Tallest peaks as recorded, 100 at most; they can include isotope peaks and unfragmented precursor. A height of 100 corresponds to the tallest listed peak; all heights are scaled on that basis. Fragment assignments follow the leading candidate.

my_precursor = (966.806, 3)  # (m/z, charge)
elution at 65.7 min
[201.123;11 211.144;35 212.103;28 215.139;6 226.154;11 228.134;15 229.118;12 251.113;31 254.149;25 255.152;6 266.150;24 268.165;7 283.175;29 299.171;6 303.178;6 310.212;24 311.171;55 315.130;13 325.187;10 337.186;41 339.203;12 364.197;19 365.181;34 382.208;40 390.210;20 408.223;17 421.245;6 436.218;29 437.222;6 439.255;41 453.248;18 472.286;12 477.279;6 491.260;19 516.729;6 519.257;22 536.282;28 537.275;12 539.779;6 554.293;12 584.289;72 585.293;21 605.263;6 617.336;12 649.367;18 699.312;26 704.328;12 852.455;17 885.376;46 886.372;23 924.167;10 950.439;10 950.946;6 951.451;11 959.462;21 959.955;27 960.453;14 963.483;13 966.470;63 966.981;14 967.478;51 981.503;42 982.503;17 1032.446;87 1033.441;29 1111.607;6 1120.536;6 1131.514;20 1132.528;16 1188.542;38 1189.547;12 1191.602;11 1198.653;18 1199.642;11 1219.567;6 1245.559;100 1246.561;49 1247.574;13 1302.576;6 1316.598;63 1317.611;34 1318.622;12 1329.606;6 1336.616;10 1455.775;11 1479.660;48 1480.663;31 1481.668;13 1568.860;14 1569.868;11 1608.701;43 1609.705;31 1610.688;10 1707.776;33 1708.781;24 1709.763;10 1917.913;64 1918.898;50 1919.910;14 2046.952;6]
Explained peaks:
| m/z | ion |
|---|---|
| 303.178 | y2 +QR |
| 390.210 | y3 +S |
| 584.289 | y5 +GH |
| 699.312 | y6 +D |
| 885.376 | y8 +GE |
| 1032.446 | y9 +F |
| 516.729 | y9^2+ |
| 1131.514 | y10 +V |
| 1188.542 | y11 +G |
| 1245.559 | y12 +G |
| 1316.598 | y13 +A |
| 1479.660 | y14 +Y |
| 1608.701 | y15 +E |
| 1707.776 | y16 +V |
| 1917.913 | y18 +PI |
| 959.462 | y18^2+ |
| 2046.952 | y19 +E |
| 212.103 | b2 +[Carbamidomethyl]-GP |
| 311.171 | b3 +V |
| 382.208 | b4 +A |
| 453.248 | b5 +A |
| 554.293 | b6 +T |
| 852.455 | b9 +INA |
| 981.503 | b10 +E |
| 950.439 | y18-H2O^2+ |
| 364.197 | b4-H2O |
| 536.282 | b6-H2O |
| 649.367 | b7-H2O |
| 963.483 | b10-H2O |
| 283.175 | a3 |
| 201.123 | internal VE-CO |
| 211.144 | internal PI |
| 215.139 | internal TI |
| 228.134 | internal IN |
| 229.118 | internal VE |
| 268.165 | internal PVA |
| 299.171 | internal INA |
| 310.212 | internal PIV |
| 315.130 | internal NAE |
| 339.203 | internal PVAA |
| 439.255 | internal EPIV |
| 585.293 | y5 13C |
| 886.372 | y8 13C |
| 950.946 | y18-H2O^2+ 13C |
| 951.451 | y18-H2O^2+ 13C2 |
| 959.955 | y18^2+ 13C |
| 960.453 | y18^2+ 13C2 |
| 982.503 | b10 13C |
| 1033.441 | y9 13C |
| 1189.547 | y11 13C |
| 1246.561 | y12 13C |
| 1247.574 | y12 13C2 |
| 1317.611 | y13 13C |
| 1318.622 | y13 13C2 |
| 1480.663 | y14 13C |
| 1481.668 | y14 13C2 |
| 1609.705 | y15 13C |
| 1708.781 | y16 13C |
Potential peptides:
- [Carbamidomethyl]-GPVAATINAEPIVEYAGGVFGEDGHSQR (55%)

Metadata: Species: Phaeodactylum tricornutum. Sample conditions: material: cells. Proteolysis: trypsin. MS used: Q Exactive Plus.